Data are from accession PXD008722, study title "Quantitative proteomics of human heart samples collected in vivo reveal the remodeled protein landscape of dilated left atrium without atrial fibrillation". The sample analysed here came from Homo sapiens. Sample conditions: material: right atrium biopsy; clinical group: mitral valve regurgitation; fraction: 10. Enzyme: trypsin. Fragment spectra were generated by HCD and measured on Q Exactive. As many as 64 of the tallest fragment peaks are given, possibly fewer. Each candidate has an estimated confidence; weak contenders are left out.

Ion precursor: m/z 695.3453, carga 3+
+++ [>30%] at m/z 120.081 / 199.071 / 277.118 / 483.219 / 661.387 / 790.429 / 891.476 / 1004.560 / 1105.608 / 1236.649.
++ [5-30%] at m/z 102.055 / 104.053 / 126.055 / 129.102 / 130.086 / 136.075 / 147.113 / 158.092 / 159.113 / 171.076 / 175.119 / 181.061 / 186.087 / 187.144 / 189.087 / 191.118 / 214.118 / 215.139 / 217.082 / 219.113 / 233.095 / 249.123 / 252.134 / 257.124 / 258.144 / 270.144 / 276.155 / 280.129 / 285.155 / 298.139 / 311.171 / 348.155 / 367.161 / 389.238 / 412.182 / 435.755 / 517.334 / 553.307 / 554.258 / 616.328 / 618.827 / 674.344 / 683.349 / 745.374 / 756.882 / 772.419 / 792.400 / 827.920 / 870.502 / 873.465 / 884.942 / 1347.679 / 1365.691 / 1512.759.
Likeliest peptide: ESVNAAFEMTLTEGSKLEK
Certainty: 0.99
Mods: none; Elemental formula: C89H146N22O33S; Calculated mass: 2083.0143 Da; Error: -0.1 ppm; Bond coverage: 16 of 18; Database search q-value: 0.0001; Source protein: Enoyl-CoA hydratase, mitochondrial (ECHS1, P30084); Taxon: Homo sapiens
Fragment matches: a1 at 102.055 | imm M at 104.053 | imm F at 120.081 | y1-18 at 129.102 | y1-17 at 130.086 | y1 at 147.113 | internal NA-28 at 158.092 | internal NA at 186.087 | internal TL-28 at 187.144 | a2 at 189.087 | internal AF-28 at 191.118 | b2-18 at 199.071 | internal VN at 214.118 | internal TL at 215.139 | b2 at 217.082 | internal AF at 219.113 | internal MT at 233.095 | internal FE-28 at 249.123 | internal NAA at 257.124 | y2-18 at 258.144 | y2 at 276.155 | internal FE at 277.118 | internal VNA at 285.155 | b3-18 at 298.139 | internal AFE at 348.155 | y3 at 389.238 | b4-18 at 412.182 | b5-18 at 483.219 | y4 at 517.334 | y10^2 at 553.307 | b6-18 at 554.258 | y11^2 at 618.827 | y6 at 661.387 | y12-18^2 at 674.344 | y12^2 at 683.349 | y13^2 at 756.882 | y7-18 at 772.419 | y7 at 790.429 | y14^2 at 792.400 | y15^2 at 827.920 | y8-18 at 873.465 | y16^2 at 884.942 | y8 at 891.476 | y9 at 1004.560 | y10 at 1105.608 | y11 at 1236.649 | y12-18 at 1347.679 | y12 at 1365.691 | y13 at 1512.759